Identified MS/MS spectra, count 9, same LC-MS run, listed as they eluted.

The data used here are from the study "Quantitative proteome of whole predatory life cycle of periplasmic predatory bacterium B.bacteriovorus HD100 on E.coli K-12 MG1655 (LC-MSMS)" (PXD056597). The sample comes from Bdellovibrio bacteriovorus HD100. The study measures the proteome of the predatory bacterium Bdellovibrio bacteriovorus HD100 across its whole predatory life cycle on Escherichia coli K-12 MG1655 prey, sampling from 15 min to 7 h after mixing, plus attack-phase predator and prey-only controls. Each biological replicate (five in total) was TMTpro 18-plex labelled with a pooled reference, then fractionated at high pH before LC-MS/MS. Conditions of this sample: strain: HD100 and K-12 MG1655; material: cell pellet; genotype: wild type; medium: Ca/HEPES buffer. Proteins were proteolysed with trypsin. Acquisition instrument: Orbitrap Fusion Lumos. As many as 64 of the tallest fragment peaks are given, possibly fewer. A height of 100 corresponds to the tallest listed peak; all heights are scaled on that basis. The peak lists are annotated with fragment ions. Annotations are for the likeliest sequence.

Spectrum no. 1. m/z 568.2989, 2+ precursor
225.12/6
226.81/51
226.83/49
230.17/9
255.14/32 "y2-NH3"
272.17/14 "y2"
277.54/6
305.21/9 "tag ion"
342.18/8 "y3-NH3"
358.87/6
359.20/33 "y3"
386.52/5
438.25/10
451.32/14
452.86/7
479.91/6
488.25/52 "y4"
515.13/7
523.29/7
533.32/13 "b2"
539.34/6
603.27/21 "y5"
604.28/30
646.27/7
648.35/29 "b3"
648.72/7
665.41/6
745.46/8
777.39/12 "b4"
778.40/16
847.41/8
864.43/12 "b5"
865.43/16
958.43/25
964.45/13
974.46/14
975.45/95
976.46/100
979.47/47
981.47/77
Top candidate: (tmtpro)-IDDESPR
Confidence in the match: 95%

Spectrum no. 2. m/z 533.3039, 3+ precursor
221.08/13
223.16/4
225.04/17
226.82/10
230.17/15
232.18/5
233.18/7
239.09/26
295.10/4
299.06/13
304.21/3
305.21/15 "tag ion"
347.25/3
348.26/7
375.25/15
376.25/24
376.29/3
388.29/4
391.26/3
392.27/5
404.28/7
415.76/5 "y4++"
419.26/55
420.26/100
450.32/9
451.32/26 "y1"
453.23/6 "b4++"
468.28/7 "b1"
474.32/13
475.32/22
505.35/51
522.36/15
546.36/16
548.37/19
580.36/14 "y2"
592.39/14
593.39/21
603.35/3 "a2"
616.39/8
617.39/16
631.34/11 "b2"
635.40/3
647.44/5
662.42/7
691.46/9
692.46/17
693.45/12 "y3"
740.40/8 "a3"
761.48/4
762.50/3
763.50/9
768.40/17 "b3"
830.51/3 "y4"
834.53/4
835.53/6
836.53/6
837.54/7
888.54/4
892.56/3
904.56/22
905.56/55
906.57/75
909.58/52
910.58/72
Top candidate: (tmtpro)-YYHHIEK(tmtpro)
Confidence in the match: 90%

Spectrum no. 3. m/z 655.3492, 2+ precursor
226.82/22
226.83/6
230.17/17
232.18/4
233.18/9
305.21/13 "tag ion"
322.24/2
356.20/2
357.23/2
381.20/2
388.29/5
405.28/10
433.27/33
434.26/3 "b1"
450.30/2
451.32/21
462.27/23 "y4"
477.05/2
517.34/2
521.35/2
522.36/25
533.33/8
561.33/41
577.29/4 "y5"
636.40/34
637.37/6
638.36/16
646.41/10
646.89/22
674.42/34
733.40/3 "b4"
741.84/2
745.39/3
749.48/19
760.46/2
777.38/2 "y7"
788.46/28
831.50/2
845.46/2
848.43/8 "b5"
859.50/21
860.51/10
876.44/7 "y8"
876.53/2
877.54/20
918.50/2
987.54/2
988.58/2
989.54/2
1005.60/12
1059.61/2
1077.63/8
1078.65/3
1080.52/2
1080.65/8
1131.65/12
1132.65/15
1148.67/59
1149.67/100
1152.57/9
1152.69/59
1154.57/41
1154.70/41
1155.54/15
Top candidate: (tmtpro)-EVAEDSSLR
Confidence in the match: 90%

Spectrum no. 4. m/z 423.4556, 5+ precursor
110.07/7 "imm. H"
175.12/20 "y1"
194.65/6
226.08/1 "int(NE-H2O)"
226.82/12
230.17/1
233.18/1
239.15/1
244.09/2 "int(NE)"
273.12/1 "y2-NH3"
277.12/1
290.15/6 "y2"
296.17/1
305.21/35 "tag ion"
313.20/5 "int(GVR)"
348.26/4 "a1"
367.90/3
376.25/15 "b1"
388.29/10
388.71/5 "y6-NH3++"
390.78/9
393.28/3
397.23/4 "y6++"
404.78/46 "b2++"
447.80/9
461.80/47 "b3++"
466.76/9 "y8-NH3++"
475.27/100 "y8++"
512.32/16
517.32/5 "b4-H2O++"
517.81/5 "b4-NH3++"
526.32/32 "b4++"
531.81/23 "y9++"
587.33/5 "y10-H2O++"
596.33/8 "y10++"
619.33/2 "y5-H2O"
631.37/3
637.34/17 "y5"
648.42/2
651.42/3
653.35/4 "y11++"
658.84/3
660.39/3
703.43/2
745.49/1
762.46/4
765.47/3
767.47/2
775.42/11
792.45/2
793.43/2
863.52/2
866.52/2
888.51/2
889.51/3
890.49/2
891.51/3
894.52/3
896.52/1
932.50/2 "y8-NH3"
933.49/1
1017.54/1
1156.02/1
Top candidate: (tmtpro)-AK(tmtpro)NEIGVRPLHDR
Confidence in the match: 99%

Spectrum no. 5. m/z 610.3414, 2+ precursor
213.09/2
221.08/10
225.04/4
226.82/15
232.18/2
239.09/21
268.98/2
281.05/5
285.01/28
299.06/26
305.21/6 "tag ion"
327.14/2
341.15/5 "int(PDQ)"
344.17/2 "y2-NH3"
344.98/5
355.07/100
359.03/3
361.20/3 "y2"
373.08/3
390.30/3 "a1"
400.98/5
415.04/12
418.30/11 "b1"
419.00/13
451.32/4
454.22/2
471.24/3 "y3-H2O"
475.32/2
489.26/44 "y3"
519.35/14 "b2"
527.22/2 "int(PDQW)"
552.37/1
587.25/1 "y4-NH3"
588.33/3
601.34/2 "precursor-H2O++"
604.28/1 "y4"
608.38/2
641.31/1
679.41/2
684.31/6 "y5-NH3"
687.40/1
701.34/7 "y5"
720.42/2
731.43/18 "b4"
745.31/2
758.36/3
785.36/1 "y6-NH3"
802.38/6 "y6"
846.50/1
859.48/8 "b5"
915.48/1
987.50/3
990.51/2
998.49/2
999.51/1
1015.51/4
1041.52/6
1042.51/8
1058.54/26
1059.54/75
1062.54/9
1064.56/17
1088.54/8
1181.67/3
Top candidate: (tmtpro)-LTPDQWR
Confidence in the match: 99%

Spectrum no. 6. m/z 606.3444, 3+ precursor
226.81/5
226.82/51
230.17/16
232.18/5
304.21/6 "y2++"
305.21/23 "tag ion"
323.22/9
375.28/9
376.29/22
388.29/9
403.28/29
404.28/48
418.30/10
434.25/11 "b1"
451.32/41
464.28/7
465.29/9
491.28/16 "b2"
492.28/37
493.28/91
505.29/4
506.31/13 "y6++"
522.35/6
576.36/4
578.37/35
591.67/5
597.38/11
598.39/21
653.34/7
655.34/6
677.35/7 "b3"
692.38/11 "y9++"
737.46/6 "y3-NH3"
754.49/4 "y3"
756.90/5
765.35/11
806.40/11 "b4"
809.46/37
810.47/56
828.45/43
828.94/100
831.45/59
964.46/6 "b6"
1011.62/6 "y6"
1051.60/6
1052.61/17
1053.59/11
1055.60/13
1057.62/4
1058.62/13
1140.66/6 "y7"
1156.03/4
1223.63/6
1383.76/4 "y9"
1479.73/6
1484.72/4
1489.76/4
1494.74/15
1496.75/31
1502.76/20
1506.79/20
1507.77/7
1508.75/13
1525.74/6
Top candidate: (tmtpro)-EGWETGVFK(tmtpro)R
Confidence in the match: 90%

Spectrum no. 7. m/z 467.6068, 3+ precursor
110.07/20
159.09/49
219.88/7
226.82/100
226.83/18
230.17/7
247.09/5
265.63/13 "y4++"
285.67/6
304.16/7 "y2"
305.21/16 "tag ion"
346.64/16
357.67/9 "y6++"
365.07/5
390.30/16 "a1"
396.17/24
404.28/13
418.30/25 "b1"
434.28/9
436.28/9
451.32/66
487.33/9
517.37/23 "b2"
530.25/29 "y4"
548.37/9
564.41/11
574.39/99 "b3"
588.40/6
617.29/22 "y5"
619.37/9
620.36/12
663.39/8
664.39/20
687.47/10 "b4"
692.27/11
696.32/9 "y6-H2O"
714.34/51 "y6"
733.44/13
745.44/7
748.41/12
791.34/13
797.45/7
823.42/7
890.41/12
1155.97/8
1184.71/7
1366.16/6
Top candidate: (tmtpro)-LVGIPSPEER
Confidence in the match: 99%

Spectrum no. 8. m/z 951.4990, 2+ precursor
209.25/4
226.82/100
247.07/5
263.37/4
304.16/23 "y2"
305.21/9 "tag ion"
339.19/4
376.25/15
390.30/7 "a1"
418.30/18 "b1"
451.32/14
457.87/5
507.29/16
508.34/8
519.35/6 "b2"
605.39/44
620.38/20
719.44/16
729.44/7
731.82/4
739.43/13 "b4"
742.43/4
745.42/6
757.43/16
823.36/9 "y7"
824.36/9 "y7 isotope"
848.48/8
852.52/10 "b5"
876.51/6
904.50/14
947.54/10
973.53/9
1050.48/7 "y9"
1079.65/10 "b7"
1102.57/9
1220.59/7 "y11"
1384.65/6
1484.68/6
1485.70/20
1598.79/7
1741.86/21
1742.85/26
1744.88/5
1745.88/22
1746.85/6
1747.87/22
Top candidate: (tmtpro)-ITYGIVQPGSYDER
Confidence in the match: 99%

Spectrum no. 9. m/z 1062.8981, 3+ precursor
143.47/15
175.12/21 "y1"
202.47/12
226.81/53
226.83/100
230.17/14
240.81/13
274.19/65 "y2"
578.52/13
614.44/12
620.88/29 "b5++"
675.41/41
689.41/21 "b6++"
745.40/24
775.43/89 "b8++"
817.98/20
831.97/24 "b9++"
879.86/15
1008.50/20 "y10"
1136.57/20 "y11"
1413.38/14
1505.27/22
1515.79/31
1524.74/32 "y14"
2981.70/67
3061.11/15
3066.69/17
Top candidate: (tmtpro)-K(tmtpro)LENFHGDLPQYQSLGASGFDVR
Confidence in the match: 90%